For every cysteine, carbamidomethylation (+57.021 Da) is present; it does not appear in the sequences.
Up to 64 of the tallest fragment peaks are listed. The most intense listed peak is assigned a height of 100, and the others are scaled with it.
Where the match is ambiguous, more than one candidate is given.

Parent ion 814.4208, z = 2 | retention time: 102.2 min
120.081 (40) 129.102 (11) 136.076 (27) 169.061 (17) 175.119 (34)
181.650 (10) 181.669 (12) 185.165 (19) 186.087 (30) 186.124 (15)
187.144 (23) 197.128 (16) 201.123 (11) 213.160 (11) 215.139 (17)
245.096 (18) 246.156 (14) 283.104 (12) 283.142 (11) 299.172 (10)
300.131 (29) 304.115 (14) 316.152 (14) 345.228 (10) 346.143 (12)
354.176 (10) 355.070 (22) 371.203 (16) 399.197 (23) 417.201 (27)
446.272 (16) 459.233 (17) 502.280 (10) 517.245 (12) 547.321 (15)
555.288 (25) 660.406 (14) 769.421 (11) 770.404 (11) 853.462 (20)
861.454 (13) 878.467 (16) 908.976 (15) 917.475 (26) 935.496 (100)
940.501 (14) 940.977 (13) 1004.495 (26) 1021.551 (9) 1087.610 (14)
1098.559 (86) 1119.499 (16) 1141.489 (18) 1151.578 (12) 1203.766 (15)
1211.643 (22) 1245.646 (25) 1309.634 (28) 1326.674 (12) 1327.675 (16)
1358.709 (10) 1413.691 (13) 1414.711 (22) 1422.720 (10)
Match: LTSDLYGW(diox)LTTVAR
Reliability: 90%
PTMs: dioxidation on W8
Formula: C73H114N18O24
Share of listed intensity explained: 47%
Bond coverage: 12 of 13
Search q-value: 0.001
Species: Mycobacterium tuberculosis
Observed mass: 1626.827 Da
Residues the ladder does not order: L1-T2
Matched peaks:
y1+: 175.119
y2+: 246.156
y3+: 345.228
y4+: 446.272
y5+: 547.321
y6+: 660.406
y7+: 878.467
y8+: 935.496
y9+: 1098.559
y10+: 1211.643
y11+: 1326.674
y12+: 1413.691
b2+: 215.139
b4+: 417.201
y7-NH3+: 861.454
y8-H2O+: 917.475
y11-NH3+: 1309.634
b2-H2O+: 197.128
a2+: 187.144
int(TV): 201.123
int(TSD): 304.115
int(SDL): 316.152
Imm-Y: 136.076
y11+ isotope: 1327.675

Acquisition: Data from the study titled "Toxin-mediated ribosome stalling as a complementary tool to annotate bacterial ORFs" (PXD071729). The sample was taken from Mycobacterium tuberculosis H37Rv. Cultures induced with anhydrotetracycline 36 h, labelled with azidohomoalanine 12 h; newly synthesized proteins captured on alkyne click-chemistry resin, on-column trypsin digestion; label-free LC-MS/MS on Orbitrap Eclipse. The peptides result from digestion with trypsin. The measurements were made on Orbitrap Eclipse.